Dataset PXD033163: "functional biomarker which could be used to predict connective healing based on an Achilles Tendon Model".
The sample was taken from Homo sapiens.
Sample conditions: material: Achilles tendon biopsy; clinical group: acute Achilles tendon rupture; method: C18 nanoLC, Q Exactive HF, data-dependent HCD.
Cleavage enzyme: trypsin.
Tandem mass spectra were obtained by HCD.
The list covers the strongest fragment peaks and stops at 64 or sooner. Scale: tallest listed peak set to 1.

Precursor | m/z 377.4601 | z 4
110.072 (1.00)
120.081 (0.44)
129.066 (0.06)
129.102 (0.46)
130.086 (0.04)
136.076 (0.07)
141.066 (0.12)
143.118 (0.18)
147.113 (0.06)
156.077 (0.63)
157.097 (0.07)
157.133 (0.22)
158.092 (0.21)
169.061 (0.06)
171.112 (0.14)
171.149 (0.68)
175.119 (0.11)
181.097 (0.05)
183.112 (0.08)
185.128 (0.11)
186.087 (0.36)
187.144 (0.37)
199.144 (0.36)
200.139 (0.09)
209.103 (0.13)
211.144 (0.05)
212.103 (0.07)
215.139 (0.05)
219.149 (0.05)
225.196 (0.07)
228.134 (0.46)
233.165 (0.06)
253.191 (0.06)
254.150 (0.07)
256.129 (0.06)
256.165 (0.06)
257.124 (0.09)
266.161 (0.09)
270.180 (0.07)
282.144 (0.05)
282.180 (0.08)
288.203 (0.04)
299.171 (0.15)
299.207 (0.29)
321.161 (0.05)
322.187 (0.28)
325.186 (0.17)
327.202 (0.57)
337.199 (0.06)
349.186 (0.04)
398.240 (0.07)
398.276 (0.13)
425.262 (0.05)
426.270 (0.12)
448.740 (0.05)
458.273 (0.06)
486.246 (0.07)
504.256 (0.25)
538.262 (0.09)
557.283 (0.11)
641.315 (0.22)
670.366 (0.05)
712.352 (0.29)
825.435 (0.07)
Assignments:
* 110.07 = H immonium
* 129.07 = int AG
* 129.10 = int GV-CO
* 136.08 = Y immonium
* 143.12 = int VA-CO
* 156.08 = y1+
* 157.10 = int GV
* 157.13 = int AL-CO
* 158.09 = int AN-CO
* 171.11 = int VA
* 171.15 = a2+
* 185.13 = int AL
* 186.09 = int AN
* 199.14 = b2+
* 209.10 = int AH
* 228.13 = int VAG
* 256.17 = int ALA
* 257.12 = int ANA
* 270.18 = b3+
* 299.17 = int NAL
* 299.21 = a4+
* 321.16 = y4++
* 322.19 = int LAH
* 327.20 = b4+
* 349.19 = int K[Carbamidomethyl]Y
* 398.28 = a5+
* 426.27 = b5+
* 448.74 = y7++
* 486.25 = y3-H2O+
* 504.26 = y3+
* 557.28 = int AHK[Carbamidomethyl]Y
* 641.32 = y4+
* 712.35 = y5+
* 825.44 = y6+
Rank 1: VVAGVANALAHK[Carbamidomethyl]YH
Certainty: 65%
Could also be: nothing close
Measured neutral mass: 1505.811 Da